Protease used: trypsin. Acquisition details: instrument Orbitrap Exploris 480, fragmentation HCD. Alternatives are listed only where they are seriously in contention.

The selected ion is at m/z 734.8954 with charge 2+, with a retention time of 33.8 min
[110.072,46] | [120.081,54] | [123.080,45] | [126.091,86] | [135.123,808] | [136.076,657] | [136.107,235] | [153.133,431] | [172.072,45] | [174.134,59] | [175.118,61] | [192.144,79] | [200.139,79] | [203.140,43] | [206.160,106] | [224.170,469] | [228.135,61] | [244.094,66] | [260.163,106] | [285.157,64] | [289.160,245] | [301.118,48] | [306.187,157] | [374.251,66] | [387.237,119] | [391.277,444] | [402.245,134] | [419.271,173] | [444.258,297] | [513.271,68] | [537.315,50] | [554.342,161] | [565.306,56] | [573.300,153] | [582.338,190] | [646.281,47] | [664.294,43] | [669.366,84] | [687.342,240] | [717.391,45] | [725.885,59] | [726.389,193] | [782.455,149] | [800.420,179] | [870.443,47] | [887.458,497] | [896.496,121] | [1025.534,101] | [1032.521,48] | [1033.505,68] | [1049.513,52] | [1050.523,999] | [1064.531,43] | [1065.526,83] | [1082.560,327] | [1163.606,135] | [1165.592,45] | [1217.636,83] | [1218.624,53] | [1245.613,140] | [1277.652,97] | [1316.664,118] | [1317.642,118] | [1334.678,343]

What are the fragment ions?
y1 +K[+6.0201] = 153.133, y2 +A = 224.170, y3 +Y = 387.237, y4 +G = 444.258, y5 +E = 573.300, y6 +N = 687.342, y7 +L = 800.420, y8 +S = 887.458, y9 +Y = 1050.523, y10 +I = 1163.606, y11 +N = 1277.652, y12 +G = 1334.678, b2 +K[+6.0201]G = 192.144, b3 +N = 306.187, b4 +I = 419.271, b5 +Y = 582.338, b6 +S = 669.366, b7 +L = 782.455, b8 +N = 896.496, b9 +E = 1025.534, b9^2 = 513.271, b10 +G = 1082.560, b11 +Y = 1245.613, b12 +A = 1316.664, y1-H2O = 135.123, y1-NH3 = 136.107, y2-H2O = 206.160, y8-NH3 = 870.443, y9-H2O = 1032.521, y9-NH3 = 1033.505, y12-NH3 = 1317.642, b2-H2O = 174.134, b2-NH3 = 175.118, b3-NH3 = 289.160, b4-NH3 = 402.245, b5-NH3 = 565.306, b10-NH3 = 1065.526, a4 = 391.277, a5 = 554.342, a11 = 1217.636, parent-H2O^2 = 725.885, parent-NH3^2 = 726.389, internal GN = 172.072, internal NI-CO = 200.139, internal NI = 228.135, internal NE = 244.094, internal GNI = 285.157, imm. Y = 136.076

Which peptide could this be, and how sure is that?
K[+6.0201]GNIYSLNEGYAK[+6.0201]
Match confidence: very high

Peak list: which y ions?
y1, y2, y3, y4, y5, y6, y7, y8, y9, y10, y11 and y12.

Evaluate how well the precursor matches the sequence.
Computed m/z 734.8953, giving +0.1 ppm error.

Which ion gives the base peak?
The peak at m/z 1050.523 is the ion y9, which here means the last 9 residues (YSLNEGYAK), charge 1+.

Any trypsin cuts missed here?
No.